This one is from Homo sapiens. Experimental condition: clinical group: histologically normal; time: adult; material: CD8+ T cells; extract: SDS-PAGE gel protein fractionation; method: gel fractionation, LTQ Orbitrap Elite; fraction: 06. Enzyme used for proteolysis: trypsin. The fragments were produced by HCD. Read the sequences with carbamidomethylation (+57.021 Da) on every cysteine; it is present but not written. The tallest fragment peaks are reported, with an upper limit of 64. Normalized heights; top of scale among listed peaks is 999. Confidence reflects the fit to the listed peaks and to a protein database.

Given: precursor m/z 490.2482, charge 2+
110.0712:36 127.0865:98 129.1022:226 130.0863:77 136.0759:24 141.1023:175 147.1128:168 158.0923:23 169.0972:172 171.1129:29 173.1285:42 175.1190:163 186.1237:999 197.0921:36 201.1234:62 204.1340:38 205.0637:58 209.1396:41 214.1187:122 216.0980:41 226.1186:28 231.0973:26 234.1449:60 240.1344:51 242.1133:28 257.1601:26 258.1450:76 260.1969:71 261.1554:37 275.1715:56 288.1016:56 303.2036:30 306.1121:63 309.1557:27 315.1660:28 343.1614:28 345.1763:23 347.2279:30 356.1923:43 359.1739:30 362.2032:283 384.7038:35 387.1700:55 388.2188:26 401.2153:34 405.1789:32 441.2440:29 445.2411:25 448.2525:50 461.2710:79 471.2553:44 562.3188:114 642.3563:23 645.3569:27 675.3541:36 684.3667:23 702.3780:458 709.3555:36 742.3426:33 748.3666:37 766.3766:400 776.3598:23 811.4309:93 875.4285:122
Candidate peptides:
1. NVGM(+15.99)TVSQK [secure]
Molecular formula: C39H70N12O15S
Mass error: +1.4 ppm
Bond coverage: 7 of 8
Protein match: Rho guanine nucleotide exchange factor 18 (ARHGEF18, Q6ZSZ5)
Location: 344-352
Order not fixed by the main ion series: N1-V2
Peak identities: 186.1237: a2; 702.3780: y7-64; 766.3766: y7; 362.2032: y3; 129.1022: y1-18; 147.1128: y1; 214.1187: b2; 562.3188: y5; 461.2710: y4; 130.0863: y1-17; 258.1450: y2-17; 306.1121: internal GM(+15.99)T; 201.1234: internal TV; 205.0637: internal GM(+15.99); 275.1715: y2; 288.1016: internal GM(+15.99)T-18; 173.1285: internal TV-28; 216.0980: internal SQ; 748.3666: y7-18; 197.0921: b2-17; 709.3555: y6; 405.1789: internal VGM(+15.99)T; 315.1660: internal VSQ; 645.3569: y6-64; 257.1601: y2-18; 345.1763: y3-17